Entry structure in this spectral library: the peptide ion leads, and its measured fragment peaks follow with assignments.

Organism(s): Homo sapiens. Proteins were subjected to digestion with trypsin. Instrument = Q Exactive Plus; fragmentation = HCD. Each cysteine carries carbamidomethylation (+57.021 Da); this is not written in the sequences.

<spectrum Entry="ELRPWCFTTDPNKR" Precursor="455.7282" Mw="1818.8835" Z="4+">
<mz_values>102.055 115.087 116.017 120.081 129.102 130.065 130.086 133.043 141.102 159.092 169.097 175.107 175.120 176.107 185.092 197.128 201.123 203.102 215.139 221.128 231.113 240.048 249.122 257.658 280.111 288.201 296.105 308.104 315.171 318.684 330.683 332.680 341.205 341.706 365.693 376.189 381.223 407.210 416.219 417.257 474.263 478.278 480.748 489.753 495.302 497.283 513.314 514.309 535.299 584.352 587.352 604.319 629.336 636.361 664.356 667.331 681.392 682.404 695.328 730.381 733.378 750.411 824.386 831.428</mz_values>
<intensity_values>5 6 9 84 4 36 5 27 5 12 6 5 21 19 6 14 14 5 10 18 5 7 8 38 14 6 7 4 5 66 4 8 13 15 12 4 37 6 23 12 5 8 4 19 13 7 6 100 5 7 8 6 14 16 20 4 12 9 8 23 6 4 8 17</intensity_values>
<assignment>"a1" "" "" "F immonium" "" "" "" "C(cam) immonium" "" "W immonium" "" "TT-CO internal" "y1" "" "TT-H2O internal" "" "" "TT internal" "a2" "FT-CO internal" "FT-H2O internal" "" "FT internal" "y4 2+" "CF-CO internal" "" "" "CF internal" "y5 2+" "" "" "b5-H2O 2+" "" "" "y6 2+" "" "b3-H2O" "y7-H2O 2+" "y7 2+" "y3" "" "b4-H2O" "y8-H2O 2+" "y8 2+" "" "y4-NH3" "" "y4" "" "" "" "" "y5" "" "b5-H2O" "" "" "" "" "y6" "" "" "b6-H2O" "y7"</assignment>
</spectrum>
Confidence in the match: very strong, 99%

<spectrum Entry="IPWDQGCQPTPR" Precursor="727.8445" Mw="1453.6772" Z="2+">
<mz_values>101.071 102.940 110.072 115.087 120.081 123.303 125.071 126.056 129.065 129.102 130.065 130.086 132.081 136.075 142.601 147.112 159.080 159.092 170.060 175.119 180.435 183.149 201.123 211.143 214.977 215.138 254.607 256.145 260.196 272.171 284.139 289.132 306.160 399.165 470.270 515.633 598.334 671.303 710.332 758.363 815.382 853.354 862.428 943.434 951.437 1058.463 1120.508 1159.606 1244.547 1267.570</mz_values>
<intensity_values>12 6 57 8 41 6 28 6 7 30 11 16 7 23 7 26 7 71 11 24 6 16 7 27 7 11 6 16 8 10 43 46 36 31 34 7 10 100 10 10 16 8 11 39 12 72 11 10 48 11</intensity_values>
<assignment>"Q immonium" "" "" "" "" "" "" "" "" "" "" "" "" "" "" "" "" "W immonium" "" "y1" "" "a2" "" "b2" "" "" "" "PW-CO internal" "" "y2" "PW internal" "" "" "PWD internal" "y4" "" "y5" "y11 2+" "" "y6" "y7" "" "" "y8" "" "y9" "" "" "y10" ""</assignment>
</spectrum>
Confidence in the match: very strong, 99%

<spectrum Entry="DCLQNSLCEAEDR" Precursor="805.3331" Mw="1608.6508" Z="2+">
<mz_values>101.071 108.824 121.496 131.118 133.044 133.061 135.724 159.076 175.119 185.055 225.122 226.082 234.054 242.012 242.149 243.110 246.127 248.070 259.038 274.122 276.065 280.128 290.146 298.140 313.113 339.166 343.143 361.117 371.138 389.149 398.203 402.178 406.175 419.188 490.226 517.208 586.231 601.258 602.256 614.222 619.269 631.252 659.290 683.245 761.283 762.271 779.299 892.383 961.402 979.413 1075.441 1076.432 1093.213 1093.459 1093.671 1186.485 1187.448 1203.517 1204.492 1221.518 1232.486 1299.557 1317.571 1334.600</mz_values>
<intensity_values>2 2 5 4 5 46 2 5 32 3 3 2 3 3 9 6 6 15 12 4 100 4 21 48 3 4 3 3 2 22 2 4 7 14 22 6 2 4 9 3 16 3 2 3 1 4 46 34 3 44 5 15 2 83 2 2 3 7 25 43 3 3 4 16</intensity_values>
<assignment>"Q immonium" "" "" "" "C(cam) immonium" "" "" "" "y1" "" "" "" "" "" "LQ internal" "QN internal" "CL-CO internal" "a2" "" "CL internal" "b2" "" "y2" "" "" "" "" "CEA internal" "b3-H2O" "b3" "" "CLQ internal" "" "y3" "y4" "b4" "" "y5-H2O" "y10-H2O 2+" "b5-NH3" "y5" "b5" "y11-NH3 2+" "" "y6-H2O" "y6-NH3" "y6" "y7" "y8-H2O" "y8" "y9-H2O" "y9-NH3" "" "y9" "" "" "" "y10-H2O" "y10-NH3" "y10" "" "" "y11-NH3" "y11"</assignment>
</spectrum>
Confidence in the match: very strong, 99%

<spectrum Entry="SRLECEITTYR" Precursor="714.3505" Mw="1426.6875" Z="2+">
<mz_values>105.066 129.103 131.082 133.043 136.076 158.092 175.119 213.032 220.075 227.114 244.141 248.070 250.065 314.692 320.123 321.156 338.183 340.199 344.194 480.155 481.157 486.266 523.255 540.279 610.290 611.297 628.377 653.358 692.337 699.345 705.347 705.840 708.340 709.349 771.322 772.320 775.340 827.347 828.347 829.348 869.368 870.376 888.424 927.420 928.419 942.431 997.430 998.435 1014.450 1015.448 1016.448 1053.463 1054.453 1055.453 1071.475 1072.498 1090.513 1177.511 1178.512 1179.514 1180.493 1184.561 1225.593 1253.583</mz_values>
<intensity_values>64 9 8 11 100 14 63 13 14 42 13 60 23 8 17 13 8 9 8 9 10 15 10 13 10 11 22 16 32 10 16 14 8 9 9 9 19 27 51 68 10 17 14 17 19 29 10 17 25 28 38 8 26 43 22 12 13 18 18 42 8 31 11 12</intensity_values>
<assignment>"" "" "" "C(cam) immonium" "Y immonium" "y1-NH3" "y1" "" "" "b2-NH3" "b2" "" "" "" "" "y2-NH3" "y2" "b3-NH3" "" "" "" "b4" "y4-NH3" "y4" "" "" "" "y5" "" "" "parent-H2O 2+" "parent-NH3 2+" "" "" "" "" "b6" "" "" "" "" "" "b7" "" "" "y7" "" "" "" "" "" "y8-H2O" "y8-NH3" "" "y8" "b9-H2O" "b9" "" "" "" "" "y9" "a10" "b10"</assignment>
</spectrum>
Confidence in the match: very strong, 99%